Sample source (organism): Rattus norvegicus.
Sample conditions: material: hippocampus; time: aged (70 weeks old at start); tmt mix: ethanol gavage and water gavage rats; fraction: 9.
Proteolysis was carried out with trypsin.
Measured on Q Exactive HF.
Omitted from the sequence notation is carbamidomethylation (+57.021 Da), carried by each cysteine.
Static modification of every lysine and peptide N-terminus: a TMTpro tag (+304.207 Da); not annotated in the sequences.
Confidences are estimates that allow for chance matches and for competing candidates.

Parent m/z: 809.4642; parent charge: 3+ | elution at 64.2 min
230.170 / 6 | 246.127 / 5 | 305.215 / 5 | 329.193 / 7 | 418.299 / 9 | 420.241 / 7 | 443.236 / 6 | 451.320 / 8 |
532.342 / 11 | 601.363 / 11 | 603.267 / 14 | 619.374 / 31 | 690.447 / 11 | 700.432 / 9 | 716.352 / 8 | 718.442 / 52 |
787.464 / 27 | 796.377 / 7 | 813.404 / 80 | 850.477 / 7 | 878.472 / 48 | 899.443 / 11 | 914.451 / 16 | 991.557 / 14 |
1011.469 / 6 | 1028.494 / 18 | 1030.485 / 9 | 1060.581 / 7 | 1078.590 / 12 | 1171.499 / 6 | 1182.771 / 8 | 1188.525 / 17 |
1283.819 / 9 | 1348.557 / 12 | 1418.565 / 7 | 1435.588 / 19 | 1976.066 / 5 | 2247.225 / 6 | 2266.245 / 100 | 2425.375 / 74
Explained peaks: y1 at 451.320, y5 at 1182.771, y6 at 1283.819, b1 at 420.241, b6 at 899.443, b7 at 1030.485, b13 at 1976.066, y7-NH3++ at 690.447, tag ion at 305.215
Peptide call: DYTSGAMLTGELKK
Conf.: 90%
Mods: only the fixed ones; Elemental formula: C89[13C]21H183N19[15N]6O32S; Monoisotopic mass: 2425.3708 Da; Matched intensity: 10%; Backbone bonds with an ion: 6 of 13; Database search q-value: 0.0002; Source protein: Tryptophan--tRNA ligase, cytoplasmic (Wars1, Q6P7B0); Observed mass: 2425.371 Da